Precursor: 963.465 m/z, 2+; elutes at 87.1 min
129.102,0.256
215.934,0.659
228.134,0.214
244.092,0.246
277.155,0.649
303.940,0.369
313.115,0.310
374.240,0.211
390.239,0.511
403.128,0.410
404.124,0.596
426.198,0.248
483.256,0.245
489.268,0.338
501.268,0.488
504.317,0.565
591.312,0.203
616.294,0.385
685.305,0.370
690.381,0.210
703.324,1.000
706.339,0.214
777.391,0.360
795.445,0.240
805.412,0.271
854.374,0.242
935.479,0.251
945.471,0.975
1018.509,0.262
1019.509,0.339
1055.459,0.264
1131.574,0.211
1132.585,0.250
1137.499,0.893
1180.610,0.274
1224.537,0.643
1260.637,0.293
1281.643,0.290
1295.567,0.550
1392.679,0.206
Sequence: DQC[+57.0215]IQTGVDNPGHPFIK - highly likely
Monoisotopic mass: 1924.9101 Da
Intensity explained: 21%
Bond coverage: 6 of 16
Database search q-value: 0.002
Neutral mass: 1924.915 Da
Cleavage: one end was not made by the enzyme
Residues whose order the peaks leave open: D1-Q2, I4-Q5, G7-N10, P11-H13, P14-K17
Annotated peaks:
b3: 404.124
y4: 504.317
y3-NH3: 390.239
y12: 1281.643
y11: 1180.610
y1-H2O: 129.102
b2: 244.092
y7: 795.445
y13-NH3: 1392.679

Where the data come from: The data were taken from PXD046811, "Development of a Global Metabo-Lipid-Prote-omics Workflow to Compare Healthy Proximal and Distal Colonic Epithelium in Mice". The sample derives from Mus musculus. Sample conditions: genotype: wild type; health: healthy. enzyme=trypsin. MS/MS on Q Exactive HF-X, fragmentation by HCD.